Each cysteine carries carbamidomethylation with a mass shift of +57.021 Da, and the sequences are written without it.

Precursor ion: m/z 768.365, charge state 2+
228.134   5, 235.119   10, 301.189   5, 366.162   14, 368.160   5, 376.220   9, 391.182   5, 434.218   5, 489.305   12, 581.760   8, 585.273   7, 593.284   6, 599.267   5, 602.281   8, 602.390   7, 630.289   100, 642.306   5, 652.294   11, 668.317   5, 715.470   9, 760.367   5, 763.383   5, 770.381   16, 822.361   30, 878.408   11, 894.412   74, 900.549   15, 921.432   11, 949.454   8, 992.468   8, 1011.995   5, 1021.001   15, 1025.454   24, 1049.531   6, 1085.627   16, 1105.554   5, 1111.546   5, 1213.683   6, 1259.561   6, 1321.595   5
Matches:
#1 YIPHMPESFQMR | 0.99
Modified residues: none
Calculated mass: 1534.7061 Da
Matched intensity: 46%
Protein: Sodefrin repeats A (B3VZZ2)
Location: 1419-1430
Neutral mass: 1534.715 Da
Stretches of unproven order: Y1-I2, P6-E7, S8-F9, Q10-R12
Annotated peaks:
y3	434.218
y5	668.317
y7	894.412
y8	1025.454
y9^2	581.760
y10	1259.561
y10^2	630.289
b5	642.306
internal-PH	235.119

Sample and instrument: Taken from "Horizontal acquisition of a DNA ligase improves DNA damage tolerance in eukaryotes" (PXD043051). The origin of the sample is Adineta vaga. The sample: material: whole animal soluble protein extract. Enzymatic digestion was performed using trypsin. MS used: timsTOF Pro.